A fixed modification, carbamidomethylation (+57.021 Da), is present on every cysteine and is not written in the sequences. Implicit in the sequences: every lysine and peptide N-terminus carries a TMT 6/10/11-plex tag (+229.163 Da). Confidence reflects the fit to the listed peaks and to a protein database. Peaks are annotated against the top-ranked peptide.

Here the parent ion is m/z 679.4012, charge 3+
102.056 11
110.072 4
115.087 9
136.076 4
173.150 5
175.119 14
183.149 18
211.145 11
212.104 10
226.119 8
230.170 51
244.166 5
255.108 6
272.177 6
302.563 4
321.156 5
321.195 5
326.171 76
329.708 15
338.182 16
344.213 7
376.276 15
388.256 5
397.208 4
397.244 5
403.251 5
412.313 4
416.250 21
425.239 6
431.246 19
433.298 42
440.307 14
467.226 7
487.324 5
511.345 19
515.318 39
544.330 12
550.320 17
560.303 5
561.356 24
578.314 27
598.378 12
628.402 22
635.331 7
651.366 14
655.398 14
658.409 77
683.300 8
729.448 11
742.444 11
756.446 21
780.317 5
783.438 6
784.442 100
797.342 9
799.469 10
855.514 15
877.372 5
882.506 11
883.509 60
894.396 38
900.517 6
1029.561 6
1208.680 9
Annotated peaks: 102.06 = immonium E, 183.15 = internal PL-CO, 211.15 = internal PL, 226.12 = internal PQ, 230.17 = tag ion, 321.20 = y4-NH3 2+, 326.17 = internal EVP, 329.71 = y4 2+, 376.28 = y1, 412.31 = a2, 425.24 = internal VPLD, 433.30 = y2, 440.31 = b2, 511.35 = b3, 544.33 = y3-NH3, 561.36 = y3, 598.38 = b4, 655.40 = b5, 658.41 = y4, 729.45 = y5, 756.45 = a6, 784.44 = b6, 855.51 = a7, 883.51 = b7, 1208.68 = b10
Candidate peptides:
1) PLASGEVPLDVAPQGK | 0.99
Formula: C86[13C]8H156N20[15N]2O27 | Calculated mass: 2035.1719 Da | Error: +4.8 ppm | From protein: Beta-galactosidase (lacZ, P00722) | Location: 663-678 | Taxon: Escherichia coli | Neutral mass: 2035.182 Da

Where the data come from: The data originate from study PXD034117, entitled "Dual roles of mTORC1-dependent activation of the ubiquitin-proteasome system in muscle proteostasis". The biological source of the sample is Mus musculus. Experimental condition: material: skeletal muscle. Proteins were subjected to digestion with trypsin. Measurements were performed with Q Exactive HF as the instrument.